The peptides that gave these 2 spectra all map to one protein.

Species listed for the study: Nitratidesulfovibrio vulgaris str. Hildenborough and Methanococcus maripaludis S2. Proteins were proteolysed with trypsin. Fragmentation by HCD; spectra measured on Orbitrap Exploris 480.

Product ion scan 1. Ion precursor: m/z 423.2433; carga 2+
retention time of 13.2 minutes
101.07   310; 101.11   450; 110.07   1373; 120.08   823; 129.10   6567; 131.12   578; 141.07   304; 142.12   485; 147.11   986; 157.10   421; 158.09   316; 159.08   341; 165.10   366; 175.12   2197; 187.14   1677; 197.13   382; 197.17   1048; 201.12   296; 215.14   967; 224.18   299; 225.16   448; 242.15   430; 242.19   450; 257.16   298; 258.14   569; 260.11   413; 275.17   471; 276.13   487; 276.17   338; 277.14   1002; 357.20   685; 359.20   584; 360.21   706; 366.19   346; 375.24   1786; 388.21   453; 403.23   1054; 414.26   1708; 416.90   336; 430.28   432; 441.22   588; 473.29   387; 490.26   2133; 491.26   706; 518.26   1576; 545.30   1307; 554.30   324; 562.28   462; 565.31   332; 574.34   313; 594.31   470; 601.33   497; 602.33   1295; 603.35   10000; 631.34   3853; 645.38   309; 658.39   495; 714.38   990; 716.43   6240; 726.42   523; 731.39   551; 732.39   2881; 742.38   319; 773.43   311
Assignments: y1 (147.11) | y2 (275.17) | y4 (403.23) | y5 (518.26) | y6 (631.34) | y7 (732.39) | b2 (215.14) | y1-H2O (129.10) | y2-H2O (257.16) | y2-NH3 (258.14) | y7-H2O (714.38) | b2-H2O (197.13) | a2 (187.14) | immonium Q (101.07) | immonium K (101.11)
Best match: LTLDGAQK [0.99]

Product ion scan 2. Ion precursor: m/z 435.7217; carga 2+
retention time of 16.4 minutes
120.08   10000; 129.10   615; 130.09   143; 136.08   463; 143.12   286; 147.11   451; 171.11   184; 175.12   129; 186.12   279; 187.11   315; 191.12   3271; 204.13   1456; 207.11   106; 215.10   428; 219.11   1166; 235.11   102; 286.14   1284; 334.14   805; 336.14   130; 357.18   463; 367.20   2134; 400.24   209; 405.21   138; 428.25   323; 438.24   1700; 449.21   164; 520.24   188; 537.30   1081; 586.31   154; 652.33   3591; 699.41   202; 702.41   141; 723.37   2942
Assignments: y1 (147.11) | y2 (204.13) | y3 (367.20) | y4 (438.24) | y5 (537.30) | y6 (652.33) | y7 (723.37) | b2 (219.11) | b3 (334.14) | y1-H2O (129.10) | y1-NH3 (130.09) | y2-H2O (186.12) | y2-NH3 (187.11) | a2 (191.12) | int(VA-CO) (143.12) | int(VA) (171.11) | int(AY-CO) (207.11) | int(DV) (215.10) | int(AY) (235.11) | int(ADV) (286.14) | int(ADVA) (357.18) | int(DVAY) (449.21) | immonium F (120.08) | immonium Y (136.08)
Best match: FADVAYGK [0.99]

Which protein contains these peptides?
Protein-export membrane protein SecD (secD, Q6LX30, Methanococcus maripaludis).

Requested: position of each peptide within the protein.
LTLDGAQK (139-146), FADVAYGK (147-154).

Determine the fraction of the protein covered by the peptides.
Covered residues: 16/388 (4%).